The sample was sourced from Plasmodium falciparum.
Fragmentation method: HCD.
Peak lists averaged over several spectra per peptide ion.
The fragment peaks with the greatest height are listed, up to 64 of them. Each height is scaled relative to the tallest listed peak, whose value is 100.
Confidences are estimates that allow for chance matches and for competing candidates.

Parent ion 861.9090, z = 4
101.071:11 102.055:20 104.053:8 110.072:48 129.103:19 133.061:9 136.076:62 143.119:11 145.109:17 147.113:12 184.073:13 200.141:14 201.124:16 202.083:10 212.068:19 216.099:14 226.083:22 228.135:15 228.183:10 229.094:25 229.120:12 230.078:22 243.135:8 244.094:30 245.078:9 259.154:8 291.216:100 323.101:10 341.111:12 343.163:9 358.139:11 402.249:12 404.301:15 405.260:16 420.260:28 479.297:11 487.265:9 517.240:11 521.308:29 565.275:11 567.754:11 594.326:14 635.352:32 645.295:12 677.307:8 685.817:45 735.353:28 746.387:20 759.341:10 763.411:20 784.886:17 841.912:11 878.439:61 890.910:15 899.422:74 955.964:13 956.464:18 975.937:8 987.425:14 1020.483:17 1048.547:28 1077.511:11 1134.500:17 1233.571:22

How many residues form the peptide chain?
Residue count: 27.

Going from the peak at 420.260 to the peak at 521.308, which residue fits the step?
Taking the difference yields 101.048, in agreement with threonine (T), residue mass 101.048.

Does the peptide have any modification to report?
Yes, as follows: an iTRAQ 4-plex tag on the N-terminus and an iTRAQ 4-plex tag on K27.

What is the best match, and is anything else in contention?
[iTRAQ4plex]-NEEQNNNFVHVVNDIENNEGIDQNTEK[iTRAQ4plex] (prob. 99%)

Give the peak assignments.
ion	m/z
immonium Q	101.07
immonium E	102.06
immonium H	110.07
whole tag	145.11
int(DI-CO)	201.12
int(ND-CO)	202.08
int(NT)	216.10
int(EN-H2O)	226.08
int(NN)	229.09
int(DI)	229.12
int(ND)	230.08
int(IE)	243.14
int(EN)	244.09
b1	259.15
y1	291.22
int(NDI)	343.16
int(ENN)	358.14
y2-H2O	402.25
y2	420.26
b3	517.24
y3	521.31
y4	635.35
b4	645.30
b10-NH3(2+)	677.31
b10(2+)	685.82
b11(2+)	735.35
y5-NH3	746.39
b5	759.34
y5	763.41
b12(2+)	784.89
b13(2+)	841.91
y6	878.44
b14-NH3(2+)	890.91
b14(2+)	899.42
b15(2+)	955.96
b15(2+) iso1	956.46
b7	987.43
b16(2+)	1020.48
y8	1048.55
b17(2+)	1077.51
b8	1134.50
b9	1233.57

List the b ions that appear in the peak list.
b1, b3, b4, b5, b7, b8, b9, b10, b11, b12, b13, b14, b15, b16 and b17.

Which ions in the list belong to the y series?
y1, y2, y3, y4, y5, y6 and y8.

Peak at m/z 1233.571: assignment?
The peak at m/z 1233.571 is the ion b9, which here means the first 9 residues (NEEQNNNFV), charge 1+.